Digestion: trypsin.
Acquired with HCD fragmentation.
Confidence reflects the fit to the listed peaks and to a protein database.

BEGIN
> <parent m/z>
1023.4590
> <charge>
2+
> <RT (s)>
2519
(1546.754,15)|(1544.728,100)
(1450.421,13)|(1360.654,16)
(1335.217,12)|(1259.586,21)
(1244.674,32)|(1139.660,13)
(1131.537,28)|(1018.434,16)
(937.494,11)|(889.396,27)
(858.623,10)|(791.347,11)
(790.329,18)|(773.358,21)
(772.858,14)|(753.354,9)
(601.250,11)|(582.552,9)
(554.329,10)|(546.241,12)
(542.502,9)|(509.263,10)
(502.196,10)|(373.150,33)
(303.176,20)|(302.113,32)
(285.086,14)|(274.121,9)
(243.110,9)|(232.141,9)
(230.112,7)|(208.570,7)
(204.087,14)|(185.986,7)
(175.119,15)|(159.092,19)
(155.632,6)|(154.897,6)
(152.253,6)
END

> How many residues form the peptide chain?
It has 18 residues.

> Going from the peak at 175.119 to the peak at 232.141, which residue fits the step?
That is a gap of 57.022, so it matches glycine (G) (residue mass 57.021).

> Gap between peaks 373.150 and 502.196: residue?
The separation is 129.046, consistent with glutamate (E) at residue mass 129.043.

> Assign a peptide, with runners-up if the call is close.
1. WDAEPSTQLEVNEEDAGR [99%]

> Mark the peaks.
175.12 = y1; 232.14 = y2; 303.18 = y3; 790.33 = y7; 889.40 = y8; 1018.43 = y9; 1131.54 = y10; 1259.59 = y11; 1360.65 = y12; 1544.73 = y14; 772.86 = y14(2+); 302.11 = b2; 373.15 = b3; 502.20 = b4; 274.12 = a2; 230.11 = int. TQ; 159.09 = imm(W); 773.36 = y14(2+) M+1